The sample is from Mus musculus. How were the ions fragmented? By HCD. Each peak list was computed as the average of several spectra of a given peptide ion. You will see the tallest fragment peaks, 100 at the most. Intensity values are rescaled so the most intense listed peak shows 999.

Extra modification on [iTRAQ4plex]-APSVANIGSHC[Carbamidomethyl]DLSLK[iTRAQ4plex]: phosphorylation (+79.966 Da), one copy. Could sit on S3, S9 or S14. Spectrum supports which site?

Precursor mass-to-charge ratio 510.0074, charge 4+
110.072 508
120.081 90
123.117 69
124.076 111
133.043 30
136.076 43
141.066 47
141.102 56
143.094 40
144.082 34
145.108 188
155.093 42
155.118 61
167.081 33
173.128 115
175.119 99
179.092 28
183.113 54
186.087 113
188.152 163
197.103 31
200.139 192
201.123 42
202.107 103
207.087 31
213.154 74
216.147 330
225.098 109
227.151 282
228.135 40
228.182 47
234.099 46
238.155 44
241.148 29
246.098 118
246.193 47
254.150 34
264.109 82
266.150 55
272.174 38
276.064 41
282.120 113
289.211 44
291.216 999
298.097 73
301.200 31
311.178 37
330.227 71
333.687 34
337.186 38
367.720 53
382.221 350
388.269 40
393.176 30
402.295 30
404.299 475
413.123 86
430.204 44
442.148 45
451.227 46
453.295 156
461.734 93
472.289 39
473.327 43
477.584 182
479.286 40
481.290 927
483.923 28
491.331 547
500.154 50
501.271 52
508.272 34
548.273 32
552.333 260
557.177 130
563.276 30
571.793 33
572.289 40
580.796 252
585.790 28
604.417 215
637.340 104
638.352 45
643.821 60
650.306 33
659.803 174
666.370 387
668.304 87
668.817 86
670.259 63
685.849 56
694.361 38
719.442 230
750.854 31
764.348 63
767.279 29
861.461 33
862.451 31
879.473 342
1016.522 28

Putting the modification on S3 matches y9²⁺ at 580.796, y10²⁺ at 637.340 and b6 at 764.348; putting it on S9 does not. Judged by y3 at 491.331, y9²⁺ at 580.796 and y6 at 879.473, the fit is to S3 and not to S14. S3 carries the modification: [iTRAQ4plex]-APS[Phospho]VANIGSHC[Carbamidomethyl]DLSLK[iTRAQ4plex].

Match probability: 0.99
Fragment matches: 291.216 y1, 481.290 b4-H3PO4, 491.331 y3, 110.072 imm H, 404.299 y2, 666.370 b6-H3PO4, 382.221 b3-H3PO4, 879.473 y6, 216.147 b1, 552.333 b5-H3PO4, 580.796 y9²⁺, 719.442 y5, 604.417 y4, 200.139 int(NI-CO), 145.108 intact tag, 188.152 a1, 173.128 int(LS-CO), 282.120 int(GSH), 186.087 int(AN), 225.098 int(SH), 637.340 y10²⁺, 413.123 int(HC[Carbamidomethyl]D), 264.109 int(GSH-H2O), 298.097 int(HC[Carbamidomethyl]), 764.348 b6, 685.849 y11-NH3²⁺, 183.113 int(LS-H2O), 500.154 int(SHC[Carbamidomethyl]D), 442.148 int(GSHC[Carbamidomethyl]), 473.327 y3-H2O, 201.123 int(LS), 276.064 int(C[Carbamidomethyl]D), 228.135 int(NI), 572.289 y9-NH3²⁺, 694.361 y11²⁺, 650.306 b5, 571.793 y9-H2O²⁺, 861.461 y6-H2O, 197.103 int(SH-CO), 862.451 y6-NH3, 207.087 int(SH-H2O), 133.043 imm C(cam)